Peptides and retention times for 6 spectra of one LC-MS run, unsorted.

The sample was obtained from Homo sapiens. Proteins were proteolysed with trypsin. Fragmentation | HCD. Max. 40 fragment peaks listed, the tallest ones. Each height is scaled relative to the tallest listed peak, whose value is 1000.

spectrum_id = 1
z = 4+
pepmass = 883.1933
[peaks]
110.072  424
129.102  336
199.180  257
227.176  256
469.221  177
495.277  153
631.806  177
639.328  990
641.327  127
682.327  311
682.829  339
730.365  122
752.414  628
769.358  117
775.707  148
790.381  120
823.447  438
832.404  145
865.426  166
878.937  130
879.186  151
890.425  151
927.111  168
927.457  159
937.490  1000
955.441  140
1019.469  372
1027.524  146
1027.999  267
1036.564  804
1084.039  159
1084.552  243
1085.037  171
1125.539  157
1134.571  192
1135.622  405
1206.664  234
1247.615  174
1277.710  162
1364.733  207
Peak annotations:
- 937.490: y8
- 639.328: y5
- 1036.564: y9
- 752.414: y6
- 823.447: y7
- 110.072: H immonium
- 1135.622: y10
- 1019.469: b17²⁺
- 682.829: b11²⁺ M+1
- 682.327: b11²⁺
- 199.180: a2
- 227.176: b2
- 1206.664: y11
- 1364.733: y13
- 1134.571: y21²⁺
- 469.221: y3
- 631.806: b10²⁺
- 1247.615: b22²⁺
- 1277.710: y12
- 1084.039: y20²⁺
- 1125.539: b9
- 495.277: b4
- 879.186: precursor-NH3⁴⁺ M+1
- 890.425: b15²⁺
- 1027.524: y19²⁺
- 878.937: precursor-NH3⁴⁺
- 730.365: b12-NH3²⁺
Best hit: LLMHLEEMQHTISTDEEKSAAVVNAIGLYMR, 99%
Recorded at 93.1 min

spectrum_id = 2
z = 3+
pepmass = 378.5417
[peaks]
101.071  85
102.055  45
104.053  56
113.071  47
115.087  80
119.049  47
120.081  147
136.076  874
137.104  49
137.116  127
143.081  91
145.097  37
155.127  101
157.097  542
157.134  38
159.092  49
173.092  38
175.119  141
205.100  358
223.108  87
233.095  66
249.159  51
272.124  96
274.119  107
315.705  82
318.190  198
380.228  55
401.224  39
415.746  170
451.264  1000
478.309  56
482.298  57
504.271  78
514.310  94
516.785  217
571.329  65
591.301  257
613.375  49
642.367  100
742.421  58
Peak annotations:
- 451.264: y8²⁺
- 205.100: a2
- 516.785: y9²⁺
- 415.746: y7²⁺
- 175.119: y1
- 272.124: int(AAE)
- 514.310: y4-NH3
- 143.081: int(AA)
- 315.705: y5²⁺
- 115.087: int(AA-CO)
- 233.095: b2
- 742.421: y6-NH3
- 104.053: M immonium
- 380.228: y6²⁺
- 613.375: y5-NH3
- 102.055: E immonium
- 401.224: y3-NH3
Best hit: TMAAEVLSRR, 99%
Recorded at 32.9 min

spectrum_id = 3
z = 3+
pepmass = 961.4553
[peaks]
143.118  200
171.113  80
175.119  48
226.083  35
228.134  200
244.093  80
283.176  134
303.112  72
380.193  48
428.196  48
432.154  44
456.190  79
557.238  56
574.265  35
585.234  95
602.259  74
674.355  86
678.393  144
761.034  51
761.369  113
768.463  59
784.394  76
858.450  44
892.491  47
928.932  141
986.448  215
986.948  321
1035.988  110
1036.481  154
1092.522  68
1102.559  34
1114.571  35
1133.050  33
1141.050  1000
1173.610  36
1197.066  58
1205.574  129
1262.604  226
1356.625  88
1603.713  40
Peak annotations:
- 1141.050: y19²⁺
- 986.948: y16²⁺ M+1
- 1262.604: y21²⁺
- 986.448: y16²⁺
- 143.118: a2
- 228.134: b3
- 1036.481: y17²⁺ M+1
- 678.393: y5
- 928.932: y15²⁺
- 1205.574: y20²⁺
- 1035.988: y17²⁺
- 585.234: b6-NH3
- 1356.625: y23²⁺
- 674.355: y11²⁺
- 171.113: b2
- 244.093: int(NE)
- 456.190: b5-NH3
- 784.394: y13²⁺
- 602.259: b6
- 303.112: int(GMN)
- 1092.522: y18²⁺
- 1197.066: y20-NH3²⁺
- 175.119: y1
- 892.491: y7
- 432.154: int(GMNE)
- 574.265: a6
- 226.083: int(NE-H2O)
Best hit: GIGMNEPLVDC(cam)EGYPRSDVDLYQVR, 99%
Recorded at 69.9 min

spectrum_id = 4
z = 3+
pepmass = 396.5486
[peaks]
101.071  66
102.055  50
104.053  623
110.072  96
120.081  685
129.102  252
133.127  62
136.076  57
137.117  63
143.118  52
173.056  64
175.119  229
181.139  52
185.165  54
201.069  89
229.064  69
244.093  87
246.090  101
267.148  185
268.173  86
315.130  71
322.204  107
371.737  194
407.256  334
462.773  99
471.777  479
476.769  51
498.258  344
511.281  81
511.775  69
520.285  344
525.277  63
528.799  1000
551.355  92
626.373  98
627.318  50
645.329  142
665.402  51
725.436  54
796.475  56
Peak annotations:
- 528.799: y9²⁺
- 104.053: M immonium
- 471.777: y8²⁺
- 498.258: b9-H2O²⁺
- 520.285: y9-NH3²⁺
- 407.256: y7²⁺
- 175.119: y1
- 371.737: y6²⁺
- 322.204: y5²⁺
- 246.090: b2
- 462.773: y8-H2O²⁺
- 626.373: y5-NH3
- 244.093: int(NE)
- 315.130: int(NEA)
- 229.064: b2-NH3
- 101.071: Q immonium
- 796.475: y7-NH3
- 725.436: y6-NH3
- 102.055: E immonium
Best hit: MNEAVQALRR, 99%
Recorded at 27.0 min

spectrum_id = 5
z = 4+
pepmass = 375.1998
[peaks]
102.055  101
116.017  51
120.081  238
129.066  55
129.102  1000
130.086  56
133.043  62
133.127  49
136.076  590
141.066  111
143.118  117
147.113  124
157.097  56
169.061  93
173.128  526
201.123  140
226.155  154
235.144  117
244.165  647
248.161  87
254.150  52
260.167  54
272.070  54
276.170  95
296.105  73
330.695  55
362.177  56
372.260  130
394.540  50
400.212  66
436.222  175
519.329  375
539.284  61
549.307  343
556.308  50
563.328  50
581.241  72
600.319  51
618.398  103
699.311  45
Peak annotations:
- 129.102: y1-H2O
- 244.165: y2
- 136.076: Y immonium
- 519.329: y4
- 120.081: F immonium
- 226.155: y2-H2O
- 372.260: y3
- 147.113: y1
- 618.398: y5
- 102.055: a1
- 276.170: int(FK)
- 169.061: b2-H2O
- 581.241: int(KEC(cam)Y)
- 400.212: y9³⁺
- 133.043: C(cam) immonium
- 539.284: b5-H2O
- 130.086: y1-NH3
- 260.167: y4²⁺
- 699.311: b6-H2O
Best hit: EGLKEC(cam)YVFKPK, 99%
Recorded at 34.4 min

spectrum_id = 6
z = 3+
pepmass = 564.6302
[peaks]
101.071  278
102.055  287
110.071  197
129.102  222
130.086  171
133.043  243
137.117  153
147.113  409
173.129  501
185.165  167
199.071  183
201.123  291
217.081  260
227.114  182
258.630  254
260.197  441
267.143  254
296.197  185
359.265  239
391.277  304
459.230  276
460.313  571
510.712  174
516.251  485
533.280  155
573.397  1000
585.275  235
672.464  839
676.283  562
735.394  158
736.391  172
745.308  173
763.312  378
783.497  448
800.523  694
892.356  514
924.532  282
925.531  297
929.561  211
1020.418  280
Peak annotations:
- 573.397: y5
- 672.464: y6
- 800.523: y7
- 460.313: y4
- 676.283: b6
- 892.356: b8
- 173.129: int(TV-CO)
- 516.251: b5
- 783.497: y7-NH3
- 260.197: y2
- 147.113: y1
- 763.312: b7
- 201.123: int(TV)
- 102.055: E immonium
- 1020.418: b9
- 101.071: Q immonium
- 459.230: b4
- 217.081: int(SE)
- 258.630: b5²⁺
- 133.043: C(cam) immonium
- 359.265: y3
- 129.102: y1-H2O
- 929.561: y8
- 199.071: int(SE-H2O)
- 227.114: b2-NH3
- 510.712: b9²⁺
- 745.308: b7-H2O
- 130.086: y1-NH3
Best hit: SRSQGC(cam)SEQVLTVLK, 99%
Recorded at 44.2 min